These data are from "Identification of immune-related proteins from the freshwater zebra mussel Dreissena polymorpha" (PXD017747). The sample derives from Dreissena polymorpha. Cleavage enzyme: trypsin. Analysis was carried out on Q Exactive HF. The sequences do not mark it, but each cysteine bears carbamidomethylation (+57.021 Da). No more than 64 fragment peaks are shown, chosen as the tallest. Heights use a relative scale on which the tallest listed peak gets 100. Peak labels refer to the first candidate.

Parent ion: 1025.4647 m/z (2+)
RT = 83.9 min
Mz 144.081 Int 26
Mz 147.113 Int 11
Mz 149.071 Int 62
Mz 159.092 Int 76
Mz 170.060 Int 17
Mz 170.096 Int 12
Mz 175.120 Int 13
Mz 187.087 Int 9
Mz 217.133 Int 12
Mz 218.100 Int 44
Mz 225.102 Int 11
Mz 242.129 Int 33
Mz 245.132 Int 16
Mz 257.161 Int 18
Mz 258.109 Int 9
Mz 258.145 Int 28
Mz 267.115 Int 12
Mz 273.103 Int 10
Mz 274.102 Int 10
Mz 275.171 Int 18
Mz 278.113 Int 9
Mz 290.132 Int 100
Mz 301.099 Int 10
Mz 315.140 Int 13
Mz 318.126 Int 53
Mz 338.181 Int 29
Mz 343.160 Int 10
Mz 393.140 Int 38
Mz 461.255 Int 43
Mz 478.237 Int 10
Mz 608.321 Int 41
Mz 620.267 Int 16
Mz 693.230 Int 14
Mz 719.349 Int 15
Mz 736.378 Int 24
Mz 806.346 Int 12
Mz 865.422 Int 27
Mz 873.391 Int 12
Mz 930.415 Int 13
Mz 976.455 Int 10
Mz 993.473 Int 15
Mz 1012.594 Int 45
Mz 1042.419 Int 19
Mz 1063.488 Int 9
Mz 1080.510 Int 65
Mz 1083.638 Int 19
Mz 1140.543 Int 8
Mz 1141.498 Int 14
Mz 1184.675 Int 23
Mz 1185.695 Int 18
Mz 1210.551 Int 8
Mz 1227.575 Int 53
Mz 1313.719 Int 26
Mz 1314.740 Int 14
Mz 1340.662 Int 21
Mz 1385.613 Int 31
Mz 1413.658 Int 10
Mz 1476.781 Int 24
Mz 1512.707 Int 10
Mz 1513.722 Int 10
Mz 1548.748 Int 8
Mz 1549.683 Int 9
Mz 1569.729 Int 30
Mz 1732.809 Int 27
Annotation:
| m/z | ion |
|---|---|
| 147.113 | y1 +K |
| 275.171 | y2 +Q |
| 461.255 | y3 +W |
| 608.321 | y4 +F |
| 736.378 | y5 +Q |
| 865.422 | y6 +E |
| 993.473 | y7 +Q |
| 1080.510 | y8 +S |
| 1227.575 | y9 +F |
| 1340.662 | y10 +L |
| 1512.707 | y12 +GD |
| 1569.729 | y13 +G |
| 1732.809 | y14 +Y |
| 318.126 | b2 +WM |
| 257.161 | y2-18 |
| 258.145 | y2-17 |
| 719.349 | y5-17 |
| 976.455 | y7-17 |
| 1063.488 | y8-17 |
| 1210.551 | y9-17 |
| 290.132 | a2 |
| 258.109 | internal-QE |
| 278.113 | internal-YGG |
| 343.160 | internal-GGDL |
| 393.140 | internal-YGGD |
| 159.092 | immonium W |
| 1513.722 | y12 isotope |
Peptide: WMYGGDLFSQEQFWQK
Probability: 0.99
PTMs: none | Elemental formula: C97H128N22O26S | Calculated monoisotopic mass: 2048.9091 Da | Error: +2.8 ppm | Matched intensity: 53% | Protein match: VWFD domain-containing protein (DPMN_105036, A0A9D4H8U5) | Position in protein: 255-270 | Residues whose order the peaks leave open: W1-M2, G5-D6
Further peaks fit a co-eluting peptide: TMHGGFLEGPISEGIYPFVSEVNCDYR/3 at m/z 1025.47, with y1 175.120, y2 338.181, b8 873.391, b9 930.415, y8 1042.419, b11 1140.543, y9 1141.498, y11 1385.613